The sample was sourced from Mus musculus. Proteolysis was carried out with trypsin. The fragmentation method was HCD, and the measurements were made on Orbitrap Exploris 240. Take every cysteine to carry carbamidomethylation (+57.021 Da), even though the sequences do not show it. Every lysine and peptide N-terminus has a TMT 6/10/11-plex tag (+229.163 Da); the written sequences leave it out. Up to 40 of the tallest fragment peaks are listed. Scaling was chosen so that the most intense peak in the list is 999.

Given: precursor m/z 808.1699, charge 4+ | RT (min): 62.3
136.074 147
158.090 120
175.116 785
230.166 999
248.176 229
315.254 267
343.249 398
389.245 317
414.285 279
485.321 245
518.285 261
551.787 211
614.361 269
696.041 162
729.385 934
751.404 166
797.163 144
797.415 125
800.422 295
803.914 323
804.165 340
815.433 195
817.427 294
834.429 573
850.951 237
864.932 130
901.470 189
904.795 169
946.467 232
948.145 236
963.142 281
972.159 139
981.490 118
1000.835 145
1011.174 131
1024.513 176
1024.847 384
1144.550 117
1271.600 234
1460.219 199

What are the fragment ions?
{"y1 +R": 175.116, "y3 +TL": 389.245, "y4 +E": 518.285, "y7 +GLE": 817.427, "y8 +E": 946.467, "y9(2+) +R": 551.787, "y15(2+)": 864.932, "y16(3+) +K": 696.041, "y20(3+)": 834.429, "y24(3+)": 963.142, "b1 +L": 343.249, "b2 +A": 414.285, "b3 +A": 485.321, "b4 +E": 614.361, "b5 +D": 729.385, "b6 +A": 800.422, "b7 +T": 901.470, "b9 +NE": 1144.550, "b10(2+) +K": 751.404, "b11(2+) +Q": 815.433, "b12(2+) +A": 850.951, "b21(3+)": 904.795, "b23(3+) +ET": 981.490, "y1-NH3": 158.090, "y11-NH3": 1271.600, "a1": 315.254, "prec-NH3(4+)": 803.914, "intact tag": 230.166, "prec-NH3(4+) 13C": 804.165}

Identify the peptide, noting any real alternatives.
LAAEDATNEKQALQGEREGLEETLR (very strong)

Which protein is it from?
Neurofilament light polypeptide (Nefl, P08551), residues 148 to 172.

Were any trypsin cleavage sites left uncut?
No cut occurred after K10 and R17, so the count is 2.

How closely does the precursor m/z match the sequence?
The m/z calculates to 808.1821, so the error is -15.1 ppm.